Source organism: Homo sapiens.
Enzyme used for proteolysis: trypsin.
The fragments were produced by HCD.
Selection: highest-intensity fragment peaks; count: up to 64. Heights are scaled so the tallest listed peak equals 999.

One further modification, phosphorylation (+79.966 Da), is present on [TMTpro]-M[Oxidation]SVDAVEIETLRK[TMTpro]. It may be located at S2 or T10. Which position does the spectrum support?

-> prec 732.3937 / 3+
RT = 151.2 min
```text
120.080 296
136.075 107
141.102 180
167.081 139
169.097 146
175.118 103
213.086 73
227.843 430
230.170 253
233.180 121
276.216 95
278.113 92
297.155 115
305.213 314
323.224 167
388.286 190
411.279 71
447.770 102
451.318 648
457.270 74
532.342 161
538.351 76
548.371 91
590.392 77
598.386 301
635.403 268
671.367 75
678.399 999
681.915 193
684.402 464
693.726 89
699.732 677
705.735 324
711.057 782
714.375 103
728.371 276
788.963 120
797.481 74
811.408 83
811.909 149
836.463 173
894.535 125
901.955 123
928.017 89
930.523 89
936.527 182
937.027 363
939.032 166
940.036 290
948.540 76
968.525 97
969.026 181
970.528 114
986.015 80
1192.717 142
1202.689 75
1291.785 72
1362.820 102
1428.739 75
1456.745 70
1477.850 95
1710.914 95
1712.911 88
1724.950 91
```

The peptide is [TMTpro]-M[Oxidation]S[Phospho]VDAVEIETLRK[TMTpro], with the modification on S2. Evidence: y_6^2 at 532.342, y_9^2 at 681.915 and y_7 at 1192.717. Fits S2. Does not fit T10.

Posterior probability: 0.99
What each peak is: y_1 at 451.318; y_4^2 at 411.279; y_6^2 at 532.342; y_7 at 1192.717; y_8 at 1291.785; y_9 at 1362.820; y_9^2 at 681.915; y_10 at 1477.850; y_11^2 at 788.963; y_2-NH3 at 590.392; precursor-H3PO4^3 at 699.732; precursor-CH4SO^3 at 711.057; tag ion at 305.213